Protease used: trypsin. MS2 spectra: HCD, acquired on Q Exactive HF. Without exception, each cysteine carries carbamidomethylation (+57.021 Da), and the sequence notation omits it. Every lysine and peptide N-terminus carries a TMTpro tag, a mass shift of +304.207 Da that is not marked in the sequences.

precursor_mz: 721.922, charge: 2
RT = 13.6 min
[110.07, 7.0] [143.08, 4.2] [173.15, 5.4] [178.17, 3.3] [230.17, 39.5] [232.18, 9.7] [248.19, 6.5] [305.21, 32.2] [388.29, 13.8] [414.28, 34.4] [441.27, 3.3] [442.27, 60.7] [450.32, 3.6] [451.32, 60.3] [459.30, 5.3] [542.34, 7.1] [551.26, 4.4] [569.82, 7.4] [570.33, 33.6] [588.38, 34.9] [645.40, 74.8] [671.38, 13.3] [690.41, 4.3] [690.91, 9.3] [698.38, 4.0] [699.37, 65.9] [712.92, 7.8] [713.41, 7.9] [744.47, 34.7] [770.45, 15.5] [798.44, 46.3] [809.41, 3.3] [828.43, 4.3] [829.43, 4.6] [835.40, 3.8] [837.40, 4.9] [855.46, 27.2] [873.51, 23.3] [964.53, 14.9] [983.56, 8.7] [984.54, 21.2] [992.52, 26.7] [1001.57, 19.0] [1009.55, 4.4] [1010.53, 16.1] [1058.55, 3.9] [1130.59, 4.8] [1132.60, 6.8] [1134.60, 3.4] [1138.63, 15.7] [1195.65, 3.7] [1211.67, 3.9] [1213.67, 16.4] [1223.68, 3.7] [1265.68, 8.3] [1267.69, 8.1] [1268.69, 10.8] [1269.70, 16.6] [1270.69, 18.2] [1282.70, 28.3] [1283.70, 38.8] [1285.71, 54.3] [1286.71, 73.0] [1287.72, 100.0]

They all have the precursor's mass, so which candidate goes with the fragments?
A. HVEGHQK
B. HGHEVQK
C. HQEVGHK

C, HQEVGHK.

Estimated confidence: 0.99
Matched peaks: 451.32 y1 | 588.38 y2 | 645.40 y3 | 744.47 y4 | 873.51 y5 | 1001.57 y6 | 442.27 b1 | 570.33 b2 | 699.37 b3 | 798.44 b4 | 855.46 b5 | 992.52 b6 | 983.56 y6-H2O | 984.54 y6-NH3 | 414.28 a1 | 542.34 a2 | 671.38 a3 | 770.45 a4 | 964.53 a6 | 712.92 p-H2O(2+) | 713.41 p-NH3(2+) | 110.07 H immonium | 305.21 intact tag